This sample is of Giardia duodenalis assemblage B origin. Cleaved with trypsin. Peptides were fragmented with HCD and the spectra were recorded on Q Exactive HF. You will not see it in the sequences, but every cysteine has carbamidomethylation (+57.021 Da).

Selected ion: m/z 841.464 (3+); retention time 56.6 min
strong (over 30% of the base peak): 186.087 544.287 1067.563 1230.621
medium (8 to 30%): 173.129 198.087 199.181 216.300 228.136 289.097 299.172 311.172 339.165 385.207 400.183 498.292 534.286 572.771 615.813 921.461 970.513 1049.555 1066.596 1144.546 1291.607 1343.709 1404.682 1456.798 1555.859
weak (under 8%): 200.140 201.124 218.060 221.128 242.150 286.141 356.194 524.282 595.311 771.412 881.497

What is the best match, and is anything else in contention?
ANLGVNLGDIVILYPAQNLPYHK (prob. 99%)

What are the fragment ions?
b2 = 186.087, internal NL-CO = 200.140, internal NL = 228.136, internal LGD = 286.141, b3 = 299.172, b4-NH3 = 339.165, b4 = 356.194, internal GDIV = 385.207, internal NLGD = 400.183, internal PAQNL = 524.282, y9++ = 534.286, y4 = 544.287, y10++ = 615.813, y6 = 771.412, y8 = 970.513, b11-NH3 = 1049.555, b11 = 1066.596, y9 = 1067.563, y10 = 1230.621, y11 = 1343.709, y12 = 1456.798, y13 = 1555.859

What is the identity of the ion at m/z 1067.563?
For m/z 1067.563, the assignment is y9: the last 9 residues (PAQNLPYHK), charge 1+.

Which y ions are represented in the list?
y4, y6, y8, y9, y10, y11, y12 and y13.